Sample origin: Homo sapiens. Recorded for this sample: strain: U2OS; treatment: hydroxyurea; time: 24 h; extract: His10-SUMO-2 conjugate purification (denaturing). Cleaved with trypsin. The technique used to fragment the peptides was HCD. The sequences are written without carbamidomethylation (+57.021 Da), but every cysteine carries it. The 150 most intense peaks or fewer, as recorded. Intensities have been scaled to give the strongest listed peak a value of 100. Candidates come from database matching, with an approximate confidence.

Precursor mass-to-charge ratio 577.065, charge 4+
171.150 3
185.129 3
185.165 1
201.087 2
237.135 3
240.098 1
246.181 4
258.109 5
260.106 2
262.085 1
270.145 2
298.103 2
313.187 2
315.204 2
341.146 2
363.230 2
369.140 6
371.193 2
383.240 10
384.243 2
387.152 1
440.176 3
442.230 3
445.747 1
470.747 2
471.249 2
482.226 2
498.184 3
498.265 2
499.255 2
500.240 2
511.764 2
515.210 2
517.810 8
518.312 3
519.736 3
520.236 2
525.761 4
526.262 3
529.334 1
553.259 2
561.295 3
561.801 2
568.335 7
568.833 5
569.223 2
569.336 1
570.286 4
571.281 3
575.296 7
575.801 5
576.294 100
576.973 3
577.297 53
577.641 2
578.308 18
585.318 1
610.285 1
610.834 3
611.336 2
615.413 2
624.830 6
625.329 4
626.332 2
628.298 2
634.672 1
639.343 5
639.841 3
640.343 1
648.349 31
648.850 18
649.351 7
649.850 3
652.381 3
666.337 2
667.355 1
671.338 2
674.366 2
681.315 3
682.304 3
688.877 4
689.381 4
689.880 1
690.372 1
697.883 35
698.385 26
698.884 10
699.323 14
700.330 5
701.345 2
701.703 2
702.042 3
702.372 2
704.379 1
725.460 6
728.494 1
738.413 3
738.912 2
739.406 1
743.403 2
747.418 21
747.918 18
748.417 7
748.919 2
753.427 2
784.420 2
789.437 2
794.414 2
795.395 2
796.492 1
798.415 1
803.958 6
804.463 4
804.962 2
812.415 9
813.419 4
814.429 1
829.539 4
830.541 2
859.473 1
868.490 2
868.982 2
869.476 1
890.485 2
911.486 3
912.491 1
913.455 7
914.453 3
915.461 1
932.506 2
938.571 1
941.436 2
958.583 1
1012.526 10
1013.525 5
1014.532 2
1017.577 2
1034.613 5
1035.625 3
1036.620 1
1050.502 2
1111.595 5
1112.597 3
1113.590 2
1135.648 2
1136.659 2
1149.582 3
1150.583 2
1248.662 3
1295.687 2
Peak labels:
y2	246.181
y3	383.240
y4	498.265
y9	1034.613
y9++	517.810
y10	1135.648
y10++	568.335
y11	1295.687
y11++	648.349
y12++	697.883
y13++	747.418
y14++	803.958
y15++	868.490
y17++	932.506
b2	185.129
b3	313.187
b4	442.230
b5	499.255
b6	570.286
b7	699.323
b8	812.415
b9	911.486
y9-NH3	1017.577
y11-H2O++	639.343
y12-H2O++	688.877
y13-H2O++	738.413
y15-H2O++	859.473
b5-NH3	482.226
b6-NH3	553.259
b7-H2O	681.315
b7-NH3	682.304
b8-H2O	794.414
b8-NH3	795.395
a7	671.338
a8	784.420
int(AE)	201.087
int(HV)	237.135
int(QE-H2O)	240.098
int(QE)	258.109
int(VC)	260.106
int(CT)	262.085
int(LQE)	371.193
int(EGAE)	387.152
int(PGRLID)	652.381
y3 iso1	384.243
y9++ iso1	518.312
y10++ iso1	568.833
y10++ iso2	569.336
y11-H2O++ iso1	639.841
y11-H2O++ iso2	640.343
y11++ iso1	648.850
y11++ iso2	649.351
y11++ iso3	649.850
y12-H2O++ iso1	689.381
y12-H2O++ iso2	689.880
y12++ iso1	698.385
y12++ iso2	698.884
b7 iso1	700.330
y13-H2O++ iso1	738.912
y13++ iso1	747.918
y13++ iso2	748.417
y13++ iso3	748.919
y14++ iso1	804.463
y14++ iso2	804.962
b8 iso1	813.419
b8 iso2	814.429
b9 iso1	912.491
y9 iso1	1035.625
y9 iso2	1036.620
y10 iso1	1136.659
Shortlist:
1) ALQEGAEIVVCTPGRLIDHVK, 0.99
Cleavages seen: 14 of 20
Residues whose order the peaks leave open: A1-L2, P13-I17, V20-K21